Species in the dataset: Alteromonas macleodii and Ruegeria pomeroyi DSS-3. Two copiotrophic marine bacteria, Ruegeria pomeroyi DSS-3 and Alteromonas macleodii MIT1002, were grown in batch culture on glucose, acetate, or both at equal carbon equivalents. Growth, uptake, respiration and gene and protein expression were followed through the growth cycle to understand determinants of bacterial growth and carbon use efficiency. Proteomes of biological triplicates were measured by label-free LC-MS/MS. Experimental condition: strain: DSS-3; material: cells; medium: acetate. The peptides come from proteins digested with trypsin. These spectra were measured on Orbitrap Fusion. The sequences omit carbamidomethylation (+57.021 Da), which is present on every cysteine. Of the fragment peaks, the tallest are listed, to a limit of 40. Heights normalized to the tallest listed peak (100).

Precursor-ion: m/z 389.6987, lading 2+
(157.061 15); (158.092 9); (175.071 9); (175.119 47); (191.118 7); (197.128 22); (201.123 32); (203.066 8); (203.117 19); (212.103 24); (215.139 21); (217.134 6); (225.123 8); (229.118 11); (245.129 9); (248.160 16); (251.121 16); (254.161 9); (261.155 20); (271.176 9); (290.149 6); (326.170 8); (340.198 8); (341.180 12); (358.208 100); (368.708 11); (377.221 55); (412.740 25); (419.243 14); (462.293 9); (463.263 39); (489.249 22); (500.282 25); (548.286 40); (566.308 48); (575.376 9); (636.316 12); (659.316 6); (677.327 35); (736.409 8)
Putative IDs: {"AAFMPNK": "probable"}
Formula: C35H55N9O9S; Precursor mass error: -1.9 ppm; Intensity explained: 23%; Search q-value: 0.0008; Protein: Hydrolase, NUDIX family (SPO2759, Q5LPU0); Species: Ruegeria pomeroyi; Order not fixed by the main ion series: N6-K7
Peak identities: y3 = 358.208; y4 = 489.249; y2 = 261.155; y3-NH3 = 341.180; y5 = 636.316; y4++ = 245.129; y3-H2O = 340.198; b3 = 290.149